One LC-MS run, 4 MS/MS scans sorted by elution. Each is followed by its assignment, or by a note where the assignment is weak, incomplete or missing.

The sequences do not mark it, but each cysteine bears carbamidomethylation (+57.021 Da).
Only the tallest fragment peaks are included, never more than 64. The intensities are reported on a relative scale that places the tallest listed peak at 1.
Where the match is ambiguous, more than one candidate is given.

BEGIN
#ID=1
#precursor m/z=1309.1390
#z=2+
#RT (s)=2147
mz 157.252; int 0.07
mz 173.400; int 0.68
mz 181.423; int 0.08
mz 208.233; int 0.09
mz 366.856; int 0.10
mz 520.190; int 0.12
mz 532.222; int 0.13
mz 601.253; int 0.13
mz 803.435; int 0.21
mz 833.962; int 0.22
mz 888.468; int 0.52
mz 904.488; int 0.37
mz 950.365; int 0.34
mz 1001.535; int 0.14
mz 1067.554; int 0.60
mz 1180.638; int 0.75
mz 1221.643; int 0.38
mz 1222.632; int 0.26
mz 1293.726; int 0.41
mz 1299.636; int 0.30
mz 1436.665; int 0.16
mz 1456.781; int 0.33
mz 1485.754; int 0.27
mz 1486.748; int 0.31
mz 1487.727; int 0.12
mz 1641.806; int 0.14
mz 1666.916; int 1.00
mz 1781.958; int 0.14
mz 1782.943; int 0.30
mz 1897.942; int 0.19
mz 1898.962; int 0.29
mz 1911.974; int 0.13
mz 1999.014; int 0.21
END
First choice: EATETSSEDPLYILYTSGTTGRPK picked at isotope +1 0.90
Matched intensity: 54%
Bond coverage: 9 of 23
Organism: Ferrimicrobium acidiphilum
Fragment ions:
803.435	y8
904.488	y9
1067.554	y10
1180.638	y11
1293.726	y12
1456.781	y13
1666.916	y15
833.962	y15^2
1781.958	y16
532.222	b5
950.365	b9
1436.665	b13
601.253	b6-H2O
1299.636	prec-H2O^2

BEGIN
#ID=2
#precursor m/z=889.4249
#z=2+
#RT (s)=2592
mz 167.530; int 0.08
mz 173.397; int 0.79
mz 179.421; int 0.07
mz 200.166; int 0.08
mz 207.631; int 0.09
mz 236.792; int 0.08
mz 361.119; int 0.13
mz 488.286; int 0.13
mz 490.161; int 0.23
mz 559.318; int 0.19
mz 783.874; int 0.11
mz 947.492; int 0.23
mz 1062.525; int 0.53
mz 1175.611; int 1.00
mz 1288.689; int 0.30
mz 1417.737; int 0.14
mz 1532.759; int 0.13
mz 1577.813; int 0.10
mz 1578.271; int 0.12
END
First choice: MNDEILDW(+31.99)GIAELAR 0.85
Matched intensity: 66%
Bond coverage: 8 of 14
Organism: Ferrimicrobium acidiphilum
Fragment ions:
488.286	y4
559.318	y5
947.492	y8
1062.525	y9
1175.611	y10
1288.689	y11
1417.737	y12
1532.759	y13
361.119	b3
490.161	b4

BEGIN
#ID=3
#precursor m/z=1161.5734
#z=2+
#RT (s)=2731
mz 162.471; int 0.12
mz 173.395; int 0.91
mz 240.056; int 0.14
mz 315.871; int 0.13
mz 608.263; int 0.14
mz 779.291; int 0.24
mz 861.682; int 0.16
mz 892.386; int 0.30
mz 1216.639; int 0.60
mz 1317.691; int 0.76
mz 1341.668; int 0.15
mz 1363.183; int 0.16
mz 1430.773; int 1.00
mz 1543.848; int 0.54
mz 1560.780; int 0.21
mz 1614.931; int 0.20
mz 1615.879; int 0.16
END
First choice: AMMQDMAILTGGQ(+0.98)VISEEVGLK 0.50
Fragment ions:
1216.639	y12
1317.691	y13
1430.773	y14
1543.848	y15
779.291	b7
892.386	b8

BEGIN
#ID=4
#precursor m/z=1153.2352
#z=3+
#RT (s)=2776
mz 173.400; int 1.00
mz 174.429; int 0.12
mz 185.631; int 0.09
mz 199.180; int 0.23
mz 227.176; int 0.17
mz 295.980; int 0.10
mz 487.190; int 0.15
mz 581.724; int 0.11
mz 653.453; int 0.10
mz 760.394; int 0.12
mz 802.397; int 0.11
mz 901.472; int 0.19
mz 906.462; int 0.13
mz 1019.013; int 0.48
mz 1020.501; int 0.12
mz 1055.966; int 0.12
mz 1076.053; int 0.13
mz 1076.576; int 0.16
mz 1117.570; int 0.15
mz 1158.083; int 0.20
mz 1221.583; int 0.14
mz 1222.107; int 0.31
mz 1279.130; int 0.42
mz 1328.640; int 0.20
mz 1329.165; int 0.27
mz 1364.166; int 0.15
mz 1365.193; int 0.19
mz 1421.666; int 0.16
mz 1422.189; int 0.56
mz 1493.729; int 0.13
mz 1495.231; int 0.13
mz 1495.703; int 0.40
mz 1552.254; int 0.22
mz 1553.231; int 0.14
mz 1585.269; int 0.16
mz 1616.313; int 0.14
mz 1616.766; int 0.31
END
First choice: IIELM(+15.99)DAVDEYIPEPDRPLDRPFLMPIED 0.90
Matched intensity: 30%
Bond coverage: 7 of 28
Organism: Ferrimicrobium acidiphilum
Fragment ions:
1117.570	y9
1019.013	y17^2
1221.583	y20^2
1279.130	y21^2
1328.640	y22^2
1364.166	y23^2
227.176	b2
802.397	b7
901.472	b8
1421.666	b12
199.180	a2

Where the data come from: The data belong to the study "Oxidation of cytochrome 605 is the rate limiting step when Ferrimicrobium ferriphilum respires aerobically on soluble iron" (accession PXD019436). Sample from Ferrimicrobium acidiphilum DSM 19497. Enzyme: trypsin. Fragmentation by HCD; spectra measured on Orbitrap Fusion.